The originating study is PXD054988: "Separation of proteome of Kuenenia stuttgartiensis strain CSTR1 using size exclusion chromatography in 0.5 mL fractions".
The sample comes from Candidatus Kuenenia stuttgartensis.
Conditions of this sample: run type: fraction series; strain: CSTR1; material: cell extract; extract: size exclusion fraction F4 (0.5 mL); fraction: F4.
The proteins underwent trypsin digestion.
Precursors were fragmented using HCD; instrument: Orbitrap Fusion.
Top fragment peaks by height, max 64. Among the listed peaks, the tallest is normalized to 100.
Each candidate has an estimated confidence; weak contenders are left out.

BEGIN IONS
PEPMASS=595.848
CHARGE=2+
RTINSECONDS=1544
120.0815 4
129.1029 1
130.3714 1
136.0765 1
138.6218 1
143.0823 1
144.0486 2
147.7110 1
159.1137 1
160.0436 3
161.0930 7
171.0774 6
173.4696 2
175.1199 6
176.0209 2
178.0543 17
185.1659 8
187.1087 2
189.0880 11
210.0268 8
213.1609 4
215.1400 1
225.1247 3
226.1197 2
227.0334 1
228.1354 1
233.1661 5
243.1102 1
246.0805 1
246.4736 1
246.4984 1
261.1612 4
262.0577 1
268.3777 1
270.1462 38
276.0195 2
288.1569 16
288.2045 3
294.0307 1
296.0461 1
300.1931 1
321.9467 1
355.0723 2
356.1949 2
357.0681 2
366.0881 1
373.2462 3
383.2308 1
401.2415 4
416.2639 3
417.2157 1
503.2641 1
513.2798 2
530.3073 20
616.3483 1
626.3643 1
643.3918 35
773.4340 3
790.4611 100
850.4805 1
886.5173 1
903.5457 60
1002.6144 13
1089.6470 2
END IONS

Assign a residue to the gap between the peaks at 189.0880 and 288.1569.
The difference is 99.0689, which corresponds to valine (V), residue mass 99.0684.

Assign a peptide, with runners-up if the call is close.
TSVIFINQIR
Conf.: 0.99

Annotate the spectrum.
175.1199 is y1; 288.2045 is y2; 416.2639 is y3; 530.3073 is y4; 643.3918 is y5; 790.4611 is y6; 903.5457 is y7; 1002.6144 is y8; 1089.6470 is y9; 189.0880 is b2; 288.1569 is b3; 401.2415 is b4; 513.2798 is y4-NH3; 626.3643 is y5-NH3; 773.4340 is y6-NH3; 886.5173 is y7-NH3; 171.0774 is b2-H2O; 270.1462 is b3-H2O; 383.2308 is b4-H2O; 161.0930 is a2; 373.2462 is a4; 159.1137 is int. SV-CO; 185.1659 is int. VI-CO; 187.1087 is int. SV; 213.1609 is int. VI; 228.1354 is int. IN; 233.1661 is int. IF-CO; 243.1102 is int. NQ; 261.1612 is int. IF; 300.1931 is int. SVI; 356.1949 is int. INQ; 503.2641 is int. FINQ; 120.0815 is F immonium

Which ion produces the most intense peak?
The ion observed at m/z 790.4611 is y6. It represents the last 6 residues (FINQIR), charge 1+.

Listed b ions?
b2, b3 and b4.